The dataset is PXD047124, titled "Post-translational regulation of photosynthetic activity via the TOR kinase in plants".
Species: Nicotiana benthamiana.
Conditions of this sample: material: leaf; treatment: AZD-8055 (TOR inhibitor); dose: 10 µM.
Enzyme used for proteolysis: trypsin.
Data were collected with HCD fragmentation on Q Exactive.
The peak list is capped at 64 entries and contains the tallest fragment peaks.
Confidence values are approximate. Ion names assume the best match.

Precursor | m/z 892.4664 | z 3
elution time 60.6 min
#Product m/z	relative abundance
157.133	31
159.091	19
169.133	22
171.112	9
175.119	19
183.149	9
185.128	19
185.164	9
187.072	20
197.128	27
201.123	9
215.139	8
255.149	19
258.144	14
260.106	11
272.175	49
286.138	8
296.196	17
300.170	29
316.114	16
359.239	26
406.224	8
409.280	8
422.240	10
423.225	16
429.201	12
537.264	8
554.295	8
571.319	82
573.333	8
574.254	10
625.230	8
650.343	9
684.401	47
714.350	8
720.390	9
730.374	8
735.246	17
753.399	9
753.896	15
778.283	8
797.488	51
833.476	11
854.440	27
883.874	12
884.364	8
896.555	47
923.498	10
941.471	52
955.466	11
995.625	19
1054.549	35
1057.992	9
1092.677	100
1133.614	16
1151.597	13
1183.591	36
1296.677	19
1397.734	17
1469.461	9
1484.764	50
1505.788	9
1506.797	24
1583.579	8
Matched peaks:
mz,ion
1133.614,y11
258.144,b3
1151.597,b11
833.476,y8
923.498,b9
171.112,b2
720.390,y7
406.224,y4
714.350,b13++
Best candidate: GLSRPLPSDVEM[+15.9949]ELSNVLNSLTGTK with an M+2 precursor (0.85) or something unlisted (0.15)
Modifications: oxidation on M12; Intensity explained: 8%; Backbone bonds with an ion: 9 of 24; Precursor neutral mass: 2674.377 Da (M+2 peak)